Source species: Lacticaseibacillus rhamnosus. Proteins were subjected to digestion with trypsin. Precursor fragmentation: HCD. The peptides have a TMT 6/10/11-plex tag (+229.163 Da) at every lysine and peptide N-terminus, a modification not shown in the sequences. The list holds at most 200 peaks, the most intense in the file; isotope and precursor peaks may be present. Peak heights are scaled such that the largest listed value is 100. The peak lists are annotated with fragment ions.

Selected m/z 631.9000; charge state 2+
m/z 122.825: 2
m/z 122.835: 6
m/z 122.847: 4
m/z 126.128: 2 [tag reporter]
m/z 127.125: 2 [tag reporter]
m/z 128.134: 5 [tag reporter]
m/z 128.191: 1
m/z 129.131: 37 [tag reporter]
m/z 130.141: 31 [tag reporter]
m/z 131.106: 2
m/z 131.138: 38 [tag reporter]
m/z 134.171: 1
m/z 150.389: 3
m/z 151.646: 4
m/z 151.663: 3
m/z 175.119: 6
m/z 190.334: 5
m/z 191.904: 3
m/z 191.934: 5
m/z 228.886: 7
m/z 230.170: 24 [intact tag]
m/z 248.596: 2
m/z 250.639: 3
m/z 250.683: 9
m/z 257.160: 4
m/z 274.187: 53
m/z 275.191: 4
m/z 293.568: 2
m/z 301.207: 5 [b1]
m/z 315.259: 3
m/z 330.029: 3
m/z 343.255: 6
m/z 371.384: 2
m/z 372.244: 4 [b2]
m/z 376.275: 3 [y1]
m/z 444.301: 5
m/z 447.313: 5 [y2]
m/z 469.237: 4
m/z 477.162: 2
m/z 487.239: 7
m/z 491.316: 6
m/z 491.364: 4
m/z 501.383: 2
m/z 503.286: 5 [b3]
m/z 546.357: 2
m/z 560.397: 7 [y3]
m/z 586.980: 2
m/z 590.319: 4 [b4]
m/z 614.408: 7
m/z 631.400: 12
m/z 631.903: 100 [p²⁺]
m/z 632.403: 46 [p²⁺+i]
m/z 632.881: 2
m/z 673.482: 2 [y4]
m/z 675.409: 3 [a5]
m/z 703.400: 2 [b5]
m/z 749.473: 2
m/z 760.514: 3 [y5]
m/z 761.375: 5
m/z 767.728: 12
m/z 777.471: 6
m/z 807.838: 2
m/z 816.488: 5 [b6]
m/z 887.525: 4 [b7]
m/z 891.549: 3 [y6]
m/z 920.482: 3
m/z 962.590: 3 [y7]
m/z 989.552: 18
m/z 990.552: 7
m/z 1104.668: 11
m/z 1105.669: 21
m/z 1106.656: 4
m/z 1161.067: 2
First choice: AAMSILAK, probability 99%
PTMs: only the fixed ones
Mass error: +1.6 ppm
Bond coverage: 7 of 7
Source protein: Cytochrome d ubiquinol oxidase subunit II (cydB, A0A2A5L7U0)
Location: 284-291
Precursor neutral mass: 1261.785 Da
Cleavage: one end was not made by the enzyme